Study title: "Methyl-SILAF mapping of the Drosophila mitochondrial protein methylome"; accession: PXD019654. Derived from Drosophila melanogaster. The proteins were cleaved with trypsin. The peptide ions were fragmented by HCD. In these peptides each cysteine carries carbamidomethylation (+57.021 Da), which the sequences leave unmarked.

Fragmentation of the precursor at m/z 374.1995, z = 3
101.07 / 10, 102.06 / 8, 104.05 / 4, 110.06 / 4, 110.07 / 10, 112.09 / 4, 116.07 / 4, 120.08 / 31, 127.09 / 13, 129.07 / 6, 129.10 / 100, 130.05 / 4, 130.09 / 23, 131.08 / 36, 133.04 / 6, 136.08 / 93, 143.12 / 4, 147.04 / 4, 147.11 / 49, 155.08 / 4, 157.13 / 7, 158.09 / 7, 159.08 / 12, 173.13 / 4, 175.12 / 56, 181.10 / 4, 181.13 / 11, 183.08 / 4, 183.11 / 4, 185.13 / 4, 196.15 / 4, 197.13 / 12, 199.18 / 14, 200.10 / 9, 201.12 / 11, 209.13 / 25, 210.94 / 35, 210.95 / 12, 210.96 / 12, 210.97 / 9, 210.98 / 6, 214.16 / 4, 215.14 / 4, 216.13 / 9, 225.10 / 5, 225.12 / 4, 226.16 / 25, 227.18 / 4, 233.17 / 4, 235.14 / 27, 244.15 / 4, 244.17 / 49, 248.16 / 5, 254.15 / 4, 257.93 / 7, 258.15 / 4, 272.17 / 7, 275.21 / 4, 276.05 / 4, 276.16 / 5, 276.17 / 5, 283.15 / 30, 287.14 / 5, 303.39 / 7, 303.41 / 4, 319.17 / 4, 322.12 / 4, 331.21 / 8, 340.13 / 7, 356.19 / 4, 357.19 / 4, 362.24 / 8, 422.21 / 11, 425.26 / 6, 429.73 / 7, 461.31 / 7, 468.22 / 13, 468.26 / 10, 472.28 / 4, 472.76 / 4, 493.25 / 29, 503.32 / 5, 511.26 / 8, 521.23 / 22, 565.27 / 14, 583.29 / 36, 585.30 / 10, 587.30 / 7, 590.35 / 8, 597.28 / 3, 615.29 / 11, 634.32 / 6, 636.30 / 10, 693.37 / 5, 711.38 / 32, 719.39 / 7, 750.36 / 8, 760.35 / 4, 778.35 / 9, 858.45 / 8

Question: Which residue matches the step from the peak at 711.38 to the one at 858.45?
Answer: The step is 147.07; phenylalanine (F) has residue mass 147.07 and matches it.

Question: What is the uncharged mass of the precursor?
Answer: The expression (m/z − 1.00728) × 3 evaluates to 1119.577 Da.

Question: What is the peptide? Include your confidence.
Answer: VYFKDSHPK
Est. probability: 99%

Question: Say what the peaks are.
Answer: 110.07 (Imm-H); 120.08 (Imm-F); 129.10 (y1-18); 130.09 (y1-17); 136.08 (Imm-Y); 147.11 (y1); 226.16 (y2-18); 235.14 (a2); 244.17 (y2); 322.12 (internal DSH-18); 340.13 (internal DSH); 356.19 (y6^2); 429.73 (y7^2); 468.22 (internal KDSH); 468.26 (y4); 511.26 (y8^2); 583.29 (y5); 636.30 (b5-17); 693.37 (y6-18); 711.38 (y6); 858.45 (y7)

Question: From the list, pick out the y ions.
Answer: y1, y2, y4, y5, y6, y7 and y8.